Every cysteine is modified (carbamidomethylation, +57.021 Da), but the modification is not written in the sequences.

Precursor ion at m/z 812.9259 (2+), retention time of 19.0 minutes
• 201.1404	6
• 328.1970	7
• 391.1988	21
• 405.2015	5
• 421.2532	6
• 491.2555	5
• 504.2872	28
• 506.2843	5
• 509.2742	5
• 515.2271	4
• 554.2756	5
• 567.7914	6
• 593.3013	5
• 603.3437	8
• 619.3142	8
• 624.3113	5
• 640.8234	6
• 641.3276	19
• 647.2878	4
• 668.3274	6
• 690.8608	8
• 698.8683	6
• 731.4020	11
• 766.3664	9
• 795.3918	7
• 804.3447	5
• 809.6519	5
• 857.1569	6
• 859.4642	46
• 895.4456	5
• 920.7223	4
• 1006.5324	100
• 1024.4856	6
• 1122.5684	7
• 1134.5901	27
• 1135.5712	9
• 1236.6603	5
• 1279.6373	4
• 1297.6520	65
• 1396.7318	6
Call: DIVYQFQQVIESR
Match probability: 50%
Runners-up: DLVYQFQQVIESR (prob. 50%)
Mass alone cannot separate the I and L versions.
Fragment annotation (top candidate): y3 (391.1988), y4 (504.2872), y5 (603.3437), y6 (731.4020), y7 (859.4642), y8 (1006.5324), y9 (1134.5901), y9^2 (567.7914), y10 (1297.6520), y11 (1396.7318), y11^2 (698.8683), b4 (491.2555), b5 (619.3142), b6 (766.3664), y10-18 (1279.6373), y10-17^2 (640.8234)

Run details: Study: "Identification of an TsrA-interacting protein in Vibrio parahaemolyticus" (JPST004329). The study asks how the small protein TsrA represses the type III secretion system 2 regulator VtrB in Vibrio parahaemolyticus. His-tagged TsrA on Ni-NTA beads was incubated with bacterial lysate, and a co-purifying band of about 17 kDa was cut from an SDS-PAGE gel and identified by LC-MS/MS. Recorded for this sample: organism: Vibrio parahaemolyticus; strain: RIMD2210633. The digest was prepared with trypsin.